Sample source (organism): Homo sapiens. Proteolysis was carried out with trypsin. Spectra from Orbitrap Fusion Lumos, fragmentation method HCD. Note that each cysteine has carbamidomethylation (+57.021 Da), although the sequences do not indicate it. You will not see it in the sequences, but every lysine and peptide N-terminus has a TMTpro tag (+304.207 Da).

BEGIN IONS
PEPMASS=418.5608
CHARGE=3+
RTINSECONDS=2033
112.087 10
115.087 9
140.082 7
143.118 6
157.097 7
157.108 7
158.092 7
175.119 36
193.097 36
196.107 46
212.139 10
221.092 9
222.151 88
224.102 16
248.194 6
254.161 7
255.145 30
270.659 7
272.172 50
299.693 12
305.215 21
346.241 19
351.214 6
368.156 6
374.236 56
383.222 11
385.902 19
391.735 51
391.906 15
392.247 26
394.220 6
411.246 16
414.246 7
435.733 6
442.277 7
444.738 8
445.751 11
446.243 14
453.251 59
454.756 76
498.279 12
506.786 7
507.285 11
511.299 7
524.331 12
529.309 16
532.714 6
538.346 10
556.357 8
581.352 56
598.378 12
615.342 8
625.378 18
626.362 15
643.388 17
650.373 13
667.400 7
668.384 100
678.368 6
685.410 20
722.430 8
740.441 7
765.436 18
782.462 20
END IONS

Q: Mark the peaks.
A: y(1) +R at 175.12, y(2) +P at 272.17, y(5) +GLR at 598.38, y(5)++ at 299.69, y(6) +S at 685.41, y(7) +P at 782.46, y(7)++ at 391.74, y(1)-H2O at 157.11, y(1)-NH3 at 158.09, y(2)-H2O at 254.16, y(2)-NH3 at 255.15, y(3)-NH3 at 411.25, y(4)-NH3 at 524.33, y(5)-NH3 at 581.35, y(6)-H2O at 667.40, y(6)-NH3 at 668.38, y(7)-NH3 at 765.44, y(7)-NH3++ at 383.22, b(4)-H3PO4 at 615.34, precursor-H3PO4+++ at 385.90, SGLR internal at 414.25, PSGLR internal at 511.30, immonium R-NH3 at 112.09, cleaved tag at 305.22

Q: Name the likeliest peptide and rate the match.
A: S(ph)PSGLRPR
P(correct): 0.99
Competing matches: none in contention

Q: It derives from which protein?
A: Tuberin (TSC2, P49815), residues 1452 to 1459.

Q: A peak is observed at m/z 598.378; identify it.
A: m/z 598.378 is assigned as y(5), that is, the last 5 residues (GLRPR), charge 1+.

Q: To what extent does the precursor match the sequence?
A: m/z (calc) = 418.5611; error = -0.6 ppm.